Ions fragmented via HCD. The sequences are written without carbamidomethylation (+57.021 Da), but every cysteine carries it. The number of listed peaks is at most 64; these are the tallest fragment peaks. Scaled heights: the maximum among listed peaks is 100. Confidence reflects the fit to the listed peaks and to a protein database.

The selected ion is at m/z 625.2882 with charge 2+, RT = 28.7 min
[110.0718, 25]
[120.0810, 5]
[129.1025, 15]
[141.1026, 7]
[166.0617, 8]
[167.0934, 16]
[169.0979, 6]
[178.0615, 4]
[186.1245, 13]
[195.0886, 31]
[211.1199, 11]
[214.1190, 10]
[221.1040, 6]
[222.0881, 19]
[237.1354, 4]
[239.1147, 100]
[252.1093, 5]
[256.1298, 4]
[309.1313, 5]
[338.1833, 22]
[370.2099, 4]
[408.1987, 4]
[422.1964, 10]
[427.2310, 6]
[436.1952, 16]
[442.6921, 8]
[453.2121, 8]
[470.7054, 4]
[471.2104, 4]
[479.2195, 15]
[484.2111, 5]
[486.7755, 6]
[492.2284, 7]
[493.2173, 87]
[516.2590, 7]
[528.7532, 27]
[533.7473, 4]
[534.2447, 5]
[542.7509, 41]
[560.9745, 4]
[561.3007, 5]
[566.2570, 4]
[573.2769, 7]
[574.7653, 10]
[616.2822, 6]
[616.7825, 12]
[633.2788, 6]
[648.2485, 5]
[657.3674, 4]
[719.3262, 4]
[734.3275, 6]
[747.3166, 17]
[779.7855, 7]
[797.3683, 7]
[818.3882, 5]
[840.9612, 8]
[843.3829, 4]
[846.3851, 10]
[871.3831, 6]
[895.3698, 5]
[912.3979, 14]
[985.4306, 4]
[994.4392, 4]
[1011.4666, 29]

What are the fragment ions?
  516.2590 y4+
  573.2769 y5+
  797.3683 y7+
  912.3979 y8+
  1011.4666 y9+
  574.7653 y10++
  239.1147 b2+
  338.1833 b3+
  453.2121 b4+
  734.3275 b7+
  871.3831 b8+
  436.1952 b8++
  985.4306 b9+
  493.2173 b9++
  542.7509 b10++
  895.3698 y8-NH3+
  994.4392 y9-NH3+
  566.2570 y10-NH3++
  221.1040 b2-H2O+
  484.2111 b9-H2O++
  533.7473 b10-H2O++
  211.1199 a2+
  843.3829 a8+
  616.2822 precursor-H2O++
  616.7825 precursor-NH3++
  167.0934 internal HG-CO
  186.1245 internal NV-CO
  195.0886 internal HG
  214.1190 internal NV
  237.1354 internal HV
  252.1093 internal HN
  309.1313 internal GHN
  408.1987 internal GHNV
  110.0718 immonium H
  120.0810 immonium F
  534.2447 b10-H2O++ 13C

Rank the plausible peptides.
THVDSHGHNVF
Estimated confidence: high, 99%